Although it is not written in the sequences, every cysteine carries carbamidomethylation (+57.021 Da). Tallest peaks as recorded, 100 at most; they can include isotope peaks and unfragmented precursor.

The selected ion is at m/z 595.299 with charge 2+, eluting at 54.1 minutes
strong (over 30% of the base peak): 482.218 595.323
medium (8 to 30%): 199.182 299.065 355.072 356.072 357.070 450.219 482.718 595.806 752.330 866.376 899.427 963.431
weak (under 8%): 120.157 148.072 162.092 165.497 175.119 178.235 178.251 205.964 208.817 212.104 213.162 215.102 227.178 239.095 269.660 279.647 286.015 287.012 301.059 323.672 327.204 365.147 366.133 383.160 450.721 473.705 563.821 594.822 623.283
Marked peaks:
175.119	y1 +R
623.283	y5
752.330	y6 +E
866.376	y7 +N
963.431	y8 +P
482.218	y8^2
227.178	b2 +LL
899.427	y8-64
450.219	y8-64^2
473.705	y8-17^2
199.182	a2
450.721	y8-64^2+i
482.718	y8^2+i
Ranked matches: {"LLPNETEM(+15.99)AR": "confident"}
PTMs: oxidation on M8
Matched intensity: 31%
Bond coverage: 5 of 9
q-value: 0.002
From protein: Kinetochore-associated protein rod-1 (rod-1, Q20849)
Residues: 1108-1117
Taxon: Caenorhabditis elegans
Residues whose order the peaks leave open: T6-A9

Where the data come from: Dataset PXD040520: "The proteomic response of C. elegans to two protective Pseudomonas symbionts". Species: Caenorhabditis elegans. The sample: material: whole body; genotype: wild type; treatment: Pseudomonas lurida MYb11; time: 12 h post L4 (young adult); medium: peptone-free medium plates. Enzyme: trypsin. Tandem mass spectra were obtained on Orbitrap Fusion Lumos by means of HCD fragmentation.